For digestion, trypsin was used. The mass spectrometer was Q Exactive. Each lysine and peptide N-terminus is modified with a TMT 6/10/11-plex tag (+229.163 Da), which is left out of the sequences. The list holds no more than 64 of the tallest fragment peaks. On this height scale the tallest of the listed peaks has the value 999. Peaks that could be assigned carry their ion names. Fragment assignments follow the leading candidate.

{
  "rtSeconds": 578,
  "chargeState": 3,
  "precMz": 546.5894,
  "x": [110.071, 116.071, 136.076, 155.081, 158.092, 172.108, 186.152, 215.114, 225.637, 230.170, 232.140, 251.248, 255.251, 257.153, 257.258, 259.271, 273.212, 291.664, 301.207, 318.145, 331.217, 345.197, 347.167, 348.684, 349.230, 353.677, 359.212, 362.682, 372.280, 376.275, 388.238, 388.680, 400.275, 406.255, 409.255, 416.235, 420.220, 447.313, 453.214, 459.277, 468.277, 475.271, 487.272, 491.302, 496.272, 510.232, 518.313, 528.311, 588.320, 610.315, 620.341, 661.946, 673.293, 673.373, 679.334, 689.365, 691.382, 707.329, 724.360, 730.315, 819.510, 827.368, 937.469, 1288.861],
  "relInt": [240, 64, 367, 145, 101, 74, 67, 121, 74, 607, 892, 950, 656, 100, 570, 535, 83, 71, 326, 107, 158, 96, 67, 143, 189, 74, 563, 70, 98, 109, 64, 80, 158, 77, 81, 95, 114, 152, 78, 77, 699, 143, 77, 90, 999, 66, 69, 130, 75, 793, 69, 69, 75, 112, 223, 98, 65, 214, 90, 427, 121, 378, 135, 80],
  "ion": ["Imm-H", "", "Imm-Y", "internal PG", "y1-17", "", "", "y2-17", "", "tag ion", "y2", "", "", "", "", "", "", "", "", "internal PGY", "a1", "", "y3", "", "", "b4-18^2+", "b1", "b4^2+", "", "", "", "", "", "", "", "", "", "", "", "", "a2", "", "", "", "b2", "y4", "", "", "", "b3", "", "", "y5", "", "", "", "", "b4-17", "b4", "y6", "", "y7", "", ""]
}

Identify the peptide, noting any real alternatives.
EHNNSPGYYDGR (firm, 99%)

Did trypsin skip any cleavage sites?
Count: 0.

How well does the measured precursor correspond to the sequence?
theoretical_mz=546.5884; error=+1.9 ppm.

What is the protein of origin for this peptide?
Ribulose bisphosphate carboxylase small subunit, chloroplastic (RBCS, A0A9D5BGR9, Pisum sativum), residues 111 to 122.

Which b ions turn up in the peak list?
b1, b2, b3 and b4.